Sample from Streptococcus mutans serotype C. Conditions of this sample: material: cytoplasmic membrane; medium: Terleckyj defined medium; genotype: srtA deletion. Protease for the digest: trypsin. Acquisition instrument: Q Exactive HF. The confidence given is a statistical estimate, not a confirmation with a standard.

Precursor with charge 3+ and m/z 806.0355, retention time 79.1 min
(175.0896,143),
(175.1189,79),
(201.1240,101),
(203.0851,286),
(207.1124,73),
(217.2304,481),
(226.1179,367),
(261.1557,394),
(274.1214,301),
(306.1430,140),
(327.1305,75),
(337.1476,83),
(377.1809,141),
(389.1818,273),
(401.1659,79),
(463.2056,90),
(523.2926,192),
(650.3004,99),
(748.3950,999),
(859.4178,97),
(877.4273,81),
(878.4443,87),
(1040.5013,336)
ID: MAAAYAAFSNGGTYYEPQYVNK
Posterior probability: 90%
Molecular formula: C110H154N26O34S | Intensity explained: 77% | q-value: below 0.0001 | From protein: Penicillin-binding protein PBP1A (pbp1a, A0AAX1K0V0) | Position in protein: 513-534 | Species: Streptococcus mutans | Residues whose order the peaks leave open: M1-A2, A4-A7, F8-Y14, P17-Q18, Y19-V20, N21-K22
Fragment assignments:
175.0896 a2
203.0851 b2
226.1179 PQ internal
261.1557 y2
274.1214 b3
306.1430 AAY internal
377.1809 YVN internal
389.1818 PQY internal
523.2926 y4
650.3004 b7
748.3950 y6
859.4178 y7-H2O
877.4273 y7
1040.5013 y8